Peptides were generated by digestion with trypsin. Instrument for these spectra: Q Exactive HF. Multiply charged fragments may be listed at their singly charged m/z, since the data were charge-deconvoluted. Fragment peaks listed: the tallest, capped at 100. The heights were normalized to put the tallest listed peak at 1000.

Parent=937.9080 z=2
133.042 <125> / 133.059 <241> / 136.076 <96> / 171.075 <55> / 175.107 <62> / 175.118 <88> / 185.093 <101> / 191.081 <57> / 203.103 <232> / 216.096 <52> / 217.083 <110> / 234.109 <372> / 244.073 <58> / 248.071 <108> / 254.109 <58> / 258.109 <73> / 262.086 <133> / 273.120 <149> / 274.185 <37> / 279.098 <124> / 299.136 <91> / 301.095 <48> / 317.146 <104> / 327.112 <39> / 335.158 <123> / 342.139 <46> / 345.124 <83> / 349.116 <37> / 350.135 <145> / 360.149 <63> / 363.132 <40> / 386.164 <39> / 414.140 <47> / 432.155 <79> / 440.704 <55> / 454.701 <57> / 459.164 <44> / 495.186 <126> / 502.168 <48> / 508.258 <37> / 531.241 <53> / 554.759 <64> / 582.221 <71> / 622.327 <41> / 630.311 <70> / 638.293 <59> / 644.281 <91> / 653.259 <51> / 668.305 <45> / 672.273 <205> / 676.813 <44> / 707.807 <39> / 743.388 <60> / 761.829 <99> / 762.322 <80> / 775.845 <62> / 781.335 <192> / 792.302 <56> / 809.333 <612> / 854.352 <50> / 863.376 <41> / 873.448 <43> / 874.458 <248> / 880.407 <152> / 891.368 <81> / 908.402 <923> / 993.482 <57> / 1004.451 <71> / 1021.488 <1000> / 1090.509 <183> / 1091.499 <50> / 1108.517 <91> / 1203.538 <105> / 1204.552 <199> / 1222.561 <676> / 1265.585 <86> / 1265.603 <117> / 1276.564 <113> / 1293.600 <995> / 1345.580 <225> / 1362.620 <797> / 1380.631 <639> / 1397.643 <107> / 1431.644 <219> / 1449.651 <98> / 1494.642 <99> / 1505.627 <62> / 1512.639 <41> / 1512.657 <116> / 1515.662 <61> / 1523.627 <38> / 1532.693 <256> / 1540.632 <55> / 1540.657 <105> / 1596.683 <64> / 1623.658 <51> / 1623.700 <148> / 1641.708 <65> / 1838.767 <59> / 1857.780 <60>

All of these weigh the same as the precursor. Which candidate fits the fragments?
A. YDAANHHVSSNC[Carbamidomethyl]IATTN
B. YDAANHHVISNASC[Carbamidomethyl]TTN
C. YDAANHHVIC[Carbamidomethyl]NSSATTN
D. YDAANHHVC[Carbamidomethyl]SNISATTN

It's B: YDAANHHVISNASC[Carbamidomethyl]TTN.

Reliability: confident
Matched peaks:
mz,ion
1021.488,b9
1293.600,b12
908.402,b8
1362.620,b13-H2O
1222.561,b11
1380.631,b13
809.333,b7
234.109,y2
133.059,y1
203.103,int. TT
672.273,b6
1204.552,b11-H2O
781.335,a7
1090.509,b10-H2O
880.407,a8
273.120,int. SNA
1623.700,b15-H2O
350.135,b3
262.086,int. C[Carbamidomethyl]T
495.186,y4
133.042,immonium C(cam)
279.098,b2
335.158,y3
1265.603,a12
1512.657,a14
1276.564,b12-NH3
217.083,y2-NH3
248.071,int. SC[Carbamidomethyl]
1540.657,b14
1203.538,y11
317.146,y3-H2O
185.093,int. TT-H2O
761.829,b14-H2O^2+
136.076,immonium Y
644.281,a6
1108.517,b10
345.124,int. C[Carbamidomethyl]TT-H2O
891.368,b8-NH3
762.322,b14-NH3^2+
258.109,int. DAA
1004.451,b9-NH3
582.221,y5
1641.708,b15
554.759,b10^2+
360.149,int. SNAS
175.107,int. TT-CO
638.293,b12-H2O^2+
244.073,int. C[Carbamidomethyl]T-H2O
454.701,b8^2+
792.302,b7-NH3
216.096,y2-H2O
653.259,y6
1091.499,b10-NH3
863.376,b16-NH3^2+
363.132,int. C[Carbamidomethyl]TT
1523.627,b14-NH3
349.116,int. SC[Carbamidomethyl]T